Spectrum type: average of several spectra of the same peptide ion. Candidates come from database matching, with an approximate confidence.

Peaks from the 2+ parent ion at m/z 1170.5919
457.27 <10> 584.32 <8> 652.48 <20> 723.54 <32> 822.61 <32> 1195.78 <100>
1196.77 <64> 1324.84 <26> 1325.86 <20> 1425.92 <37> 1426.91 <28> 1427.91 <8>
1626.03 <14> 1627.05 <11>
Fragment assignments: [(652.48, "y5"), (723.54, "y6"), (822.61, "y7"), (1195.78, "y10"), (1324.84, "y11"), (1425.92, "y12"), (1626.03, "y14"), (584.32, "b6-NH3"), (1196.77, "y10 M+1"), (1325.86, "y11 M+1"), (1426.91, "y12 M+1"), (1627.05, "y14 M+1")]
Likeliest peptide: C[+57.0215]ANPTGNSLTEPYIVAHNLLR (prob. 90%)
Modifications: carbamidomethylation on C1; Molecular formula: C101H162N30O32S; Calculated monoisotopic mass: 2339.1692 Da; Matched intensity: 96%; Cleavages seen: 7 of 20; Residues the ladder does not order: C1-N7, S8-L9, P12-I14, H17-R21

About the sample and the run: Sample origin: Zea mays. Ions fragmented via HCD. Fragment tolerance: 0.5 m/z.